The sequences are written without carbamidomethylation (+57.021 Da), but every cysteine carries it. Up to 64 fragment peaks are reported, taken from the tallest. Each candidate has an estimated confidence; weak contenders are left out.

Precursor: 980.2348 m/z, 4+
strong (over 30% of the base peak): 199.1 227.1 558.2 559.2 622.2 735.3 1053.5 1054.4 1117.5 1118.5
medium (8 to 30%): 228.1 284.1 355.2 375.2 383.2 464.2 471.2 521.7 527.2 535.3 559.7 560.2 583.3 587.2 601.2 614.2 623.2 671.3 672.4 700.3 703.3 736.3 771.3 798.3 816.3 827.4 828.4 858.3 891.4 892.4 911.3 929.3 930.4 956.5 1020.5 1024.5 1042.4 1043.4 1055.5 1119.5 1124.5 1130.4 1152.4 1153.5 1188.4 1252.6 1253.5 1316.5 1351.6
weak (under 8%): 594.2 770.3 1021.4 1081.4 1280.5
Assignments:
y4+: 464.2
y5+: 535.3
y6+: 622.2
y7+: 735.3
y9+: 891.4
y10+: 1020.5
y11+: 1117.5
y11++: 559.2
y12+: 1188.4
y14+: 1316.5
b2+: 227.1
b6+: 601.2
b7+: 700.3
b9+: 858.3
b10+: 929.3
y3-H2O+: 375.2
b6-H2O+: 583.3
b8-NH3+: 770.3
b10-H2O+: 911.3
b11-H2O+: 1024.5
a2+: 199.1
y6+ M+1: 623.2
y7+ M+1: 736.3
y9+ M+1: 892.4
b10+ M+1: 930.4
y10+ M+1: 1021.4
y11+ M+1: 1118.5
Leading candidate: LISDGDVSAAISCAFAGTNIHALM[Oxidation]GIGAAPEGVISAAAM[Oxidation]R [very likely, 90%]
Modified residues: oxidation on M24 and oxidation on M39
Molecular formula: C166H273N47O56S3
Share of listed intensity explained: 46%
Backbone bonds with an ion: 14 of 39
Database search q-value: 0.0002
Protein match: D-fructose 1,6-bisphosphatase class 2/sedoheptulose 1,7-bisphosphatase (Tery_0948, Q117I5)
Protein positions: 195-234

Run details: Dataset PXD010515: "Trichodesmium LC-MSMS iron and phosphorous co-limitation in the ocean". The sample was obtained from Trichodesmium erythraeum IMS101. Conditions of this sample: strain: IMS101. Proteolytic enzyme: trypsin. Source instrument: Orbitrap Fusion. Fragment masses are of low resolution, good to about 0.5 m/z.